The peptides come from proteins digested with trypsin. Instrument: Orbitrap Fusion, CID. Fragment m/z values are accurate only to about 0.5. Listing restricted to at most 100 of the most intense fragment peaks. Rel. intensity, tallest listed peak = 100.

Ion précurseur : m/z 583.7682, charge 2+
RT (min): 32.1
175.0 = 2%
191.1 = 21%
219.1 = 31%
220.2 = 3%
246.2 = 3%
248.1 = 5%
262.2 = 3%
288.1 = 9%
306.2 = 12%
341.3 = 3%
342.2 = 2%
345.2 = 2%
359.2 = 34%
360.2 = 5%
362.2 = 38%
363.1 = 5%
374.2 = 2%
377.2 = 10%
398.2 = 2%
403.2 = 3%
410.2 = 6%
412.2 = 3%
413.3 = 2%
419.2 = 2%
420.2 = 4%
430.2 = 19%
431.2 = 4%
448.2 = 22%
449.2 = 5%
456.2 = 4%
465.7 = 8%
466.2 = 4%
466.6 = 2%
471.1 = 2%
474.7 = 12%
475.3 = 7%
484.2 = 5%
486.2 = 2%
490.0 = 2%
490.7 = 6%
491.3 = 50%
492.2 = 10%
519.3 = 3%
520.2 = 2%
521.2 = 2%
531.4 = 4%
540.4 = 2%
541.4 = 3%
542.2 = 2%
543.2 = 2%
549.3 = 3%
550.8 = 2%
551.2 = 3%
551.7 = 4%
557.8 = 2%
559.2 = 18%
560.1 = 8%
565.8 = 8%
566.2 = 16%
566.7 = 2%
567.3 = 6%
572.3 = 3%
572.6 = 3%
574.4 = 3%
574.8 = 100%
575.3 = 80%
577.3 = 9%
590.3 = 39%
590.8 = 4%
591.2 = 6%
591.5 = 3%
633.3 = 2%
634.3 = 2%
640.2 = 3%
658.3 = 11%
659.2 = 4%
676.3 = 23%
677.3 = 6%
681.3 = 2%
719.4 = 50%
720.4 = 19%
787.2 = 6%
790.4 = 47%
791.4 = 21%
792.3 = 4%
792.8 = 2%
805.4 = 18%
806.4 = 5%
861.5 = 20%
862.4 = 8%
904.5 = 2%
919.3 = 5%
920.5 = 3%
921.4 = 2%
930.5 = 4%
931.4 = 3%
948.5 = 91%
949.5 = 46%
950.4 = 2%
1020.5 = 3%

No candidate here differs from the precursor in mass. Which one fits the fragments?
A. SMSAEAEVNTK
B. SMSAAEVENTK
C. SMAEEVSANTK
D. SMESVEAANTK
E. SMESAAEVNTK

B.

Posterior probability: 0.99
Fragment matches:
| m/z | ion |
|---|---|
| 191.1 | a2 |
| 219.1 | b2 |
| 248.1 | y2 |
| 288.1 | b3-H2O |
| 306.2 | b3 |
| 345.2 | y3-NH3 |
| 359.2 | b4-H2O |
| 362.2 | y3 |
| 363.1 | y3 13C |
| 377.2 | b4 |
| 420.2 | a5 |
| 430.2 | b5-H2O |
| 448.2 | b5 |
| 449.2 | b5 13C |
| 474.7 | y9++ |
| 491.3 | y4 |
| 492.2 | y4 13C |
| 559.2 | b6-H2O |
| 560.1 | b6-H2O 13C |
| 572.3 | y5-H2O |
| 574.8 | parent-H2O++ |
| 577.3 | b6 |
| 590.3 | y5 |
| 658.3 | b7-H2O |
| 659.2 | b7-H2O 13C |
| 676.3 | b7 |
| 677.3 | b7 13C |
| 719.4 | y6 |
| 720.4 | y6 13C |
| 790.4 | y7 |
| 791.4 | y7 13C |
| 805.4 | b8 |
| 806.4 | b8 13C |
| 861.5 | y8 |
| 862.4 | y8 13C |
| 919.3 | b9 |
| 920.5 | b9 13C |
| 930.5 | y9-H2O |
| 948.5 | y9 |
| 949.5 | y9 13C |
| 1020.5 | b10 |